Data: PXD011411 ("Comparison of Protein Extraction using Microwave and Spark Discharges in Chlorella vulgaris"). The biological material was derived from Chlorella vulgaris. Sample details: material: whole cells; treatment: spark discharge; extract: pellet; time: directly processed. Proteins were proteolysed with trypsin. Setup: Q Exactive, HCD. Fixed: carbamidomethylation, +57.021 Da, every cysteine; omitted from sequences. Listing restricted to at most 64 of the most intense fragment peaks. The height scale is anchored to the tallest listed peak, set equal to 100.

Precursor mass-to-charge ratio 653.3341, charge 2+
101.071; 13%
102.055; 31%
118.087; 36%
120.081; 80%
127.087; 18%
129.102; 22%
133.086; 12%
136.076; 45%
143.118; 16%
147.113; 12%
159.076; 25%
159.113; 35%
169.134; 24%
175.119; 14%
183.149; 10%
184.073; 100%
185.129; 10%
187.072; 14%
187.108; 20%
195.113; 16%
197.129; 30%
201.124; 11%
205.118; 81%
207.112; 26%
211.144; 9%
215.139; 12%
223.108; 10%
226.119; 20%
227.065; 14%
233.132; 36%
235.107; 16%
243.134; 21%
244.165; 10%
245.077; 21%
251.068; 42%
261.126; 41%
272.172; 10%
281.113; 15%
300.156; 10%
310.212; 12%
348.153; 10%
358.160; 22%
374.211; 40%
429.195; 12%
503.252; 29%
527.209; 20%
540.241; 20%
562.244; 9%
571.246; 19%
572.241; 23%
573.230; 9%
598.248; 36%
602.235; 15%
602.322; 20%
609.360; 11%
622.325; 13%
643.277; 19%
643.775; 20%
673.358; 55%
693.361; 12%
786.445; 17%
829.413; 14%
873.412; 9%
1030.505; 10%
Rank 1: M[Oxidation]LLEVALEDASV - 0.99
Molecular formula: C56H96N12O21S; Calculated mass: 1304.6534 Da; Cleavages seen: 9 of 11; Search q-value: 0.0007; From protein: Uncharacterized protein (D9Q98_003175, A0A9D4TS88); Location: 520-531; Taxon: Chlorella vulgaris; Residues the ladder does not order: M1-L2, E8-D9
Assignments: y2 (205.118), b6 (673.358), b2 (261.126), b3 (374.211), y1 (118.087), a2 (233.132), imm E (102.055), b2-CH4SO (197.129), b4 (503.252), LED internal (358.160), y2-H2O (187.108), b5 (602.322), b7 (786.445), ALED internal (429.195), b3-CH4SO (310.212), b6-CH4SO (609.360), EVA internal (300.156), b9 (1030.505)